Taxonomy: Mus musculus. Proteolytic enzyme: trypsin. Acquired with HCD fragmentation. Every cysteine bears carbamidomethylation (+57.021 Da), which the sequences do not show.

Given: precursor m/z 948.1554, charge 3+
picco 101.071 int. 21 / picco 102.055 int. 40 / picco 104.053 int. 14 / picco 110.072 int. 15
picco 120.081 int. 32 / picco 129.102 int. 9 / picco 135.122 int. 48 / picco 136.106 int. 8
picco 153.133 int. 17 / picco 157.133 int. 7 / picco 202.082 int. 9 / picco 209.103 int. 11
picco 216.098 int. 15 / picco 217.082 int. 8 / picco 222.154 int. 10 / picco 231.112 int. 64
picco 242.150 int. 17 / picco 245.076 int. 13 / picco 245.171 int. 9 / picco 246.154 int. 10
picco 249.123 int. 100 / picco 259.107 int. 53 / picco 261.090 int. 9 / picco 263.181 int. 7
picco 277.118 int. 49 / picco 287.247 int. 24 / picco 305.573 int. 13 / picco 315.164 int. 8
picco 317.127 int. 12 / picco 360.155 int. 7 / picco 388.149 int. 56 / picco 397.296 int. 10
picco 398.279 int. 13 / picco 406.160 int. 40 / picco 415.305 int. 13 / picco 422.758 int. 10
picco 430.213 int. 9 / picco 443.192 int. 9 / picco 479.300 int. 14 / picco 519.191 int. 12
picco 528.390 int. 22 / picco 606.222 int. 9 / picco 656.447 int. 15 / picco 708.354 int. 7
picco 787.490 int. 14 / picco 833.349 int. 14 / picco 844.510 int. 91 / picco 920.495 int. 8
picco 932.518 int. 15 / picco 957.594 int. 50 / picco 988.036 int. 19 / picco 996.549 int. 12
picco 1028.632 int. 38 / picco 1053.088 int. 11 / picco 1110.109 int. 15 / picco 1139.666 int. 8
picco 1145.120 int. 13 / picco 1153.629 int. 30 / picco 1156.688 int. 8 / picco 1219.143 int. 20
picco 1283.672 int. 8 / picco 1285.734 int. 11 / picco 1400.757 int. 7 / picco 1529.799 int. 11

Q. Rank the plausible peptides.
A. EFEMSNLQSK[+6.0201]IEDEQALGMQLQK[+6.0201]K[+6.0201] - 99%

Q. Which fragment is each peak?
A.
* 101.071 = Q immonium
* 102.055 = a1
* 104.053 = M immonium
* 120.081 = F immonium
* 135.122 = y1-H2O
* 136.106 = y1-NH3
* 153.133 = y1
* 202.082 = internal SN
* 216.098 = internal QS
* 217.082 = internal ED-CO
* 222.154 = internal SK[+6.0201]
* 242.150 = internal LQ
* 245.076 = internal ED
* 249.123 = a2
* 259.107 = b2-H2O
* 261.090 = internal EM
* 263.181 = internal QK[+6.0201]
* 277.118 = b2
* 287.247 = y2
* 315.164 = internal SNL
* 317.127 = internal GMQ
* 388.149 = b3-H2O
* 397.296 = y3-H2O
* 398.279 = y3-NH3
* 406.160 = b3
* 415.305 = y3
* 422.758 = y7^2
* 430.213 = internal LGMQ
* 479.300 = y8^2
* 519.191 = b4-H2O
* 528.390 = y4
* 606.222 = b5-H2O
* 656.447 = y5
* 787.490 = y6
* 833.349 = b7-H2O
* 844.510 = y7
* 932.518 = y16^2
* 957.594 = y8
* 988.036 = y17-NH3^2
* 996.549 = y17^2
* 1028.632 = y9
* 1053.088 = y18^2
* 1110.109 = y19^2
* 1139.666 = y10-NH3
* 1145.120 = y20-NH3^2
* 1153.629 = y20^2
* 1156.688 = y10
* 1219.143 = y21^2
* 1283.672 = y22^2
* 1285.734 = y11
* 1400.757 = y12
* 1529.799 = y13

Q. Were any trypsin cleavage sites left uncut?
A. No missed cleavages.

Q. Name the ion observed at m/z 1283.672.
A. That's y22^2 at m/z 1283.672, in other words the last 22 residues (EMSNLQSKIEDEQALGMQLQKK), charge 2+.

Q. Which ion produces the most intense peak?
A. That peak, m/z 249.123, is a2: the first 2 residues (EF), charge 1+, minus CO.

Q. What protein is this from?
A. Myosin-4 (Myh4, Q5SX39), residues 1088 to 1111; it is shared, with other genes numbering 1.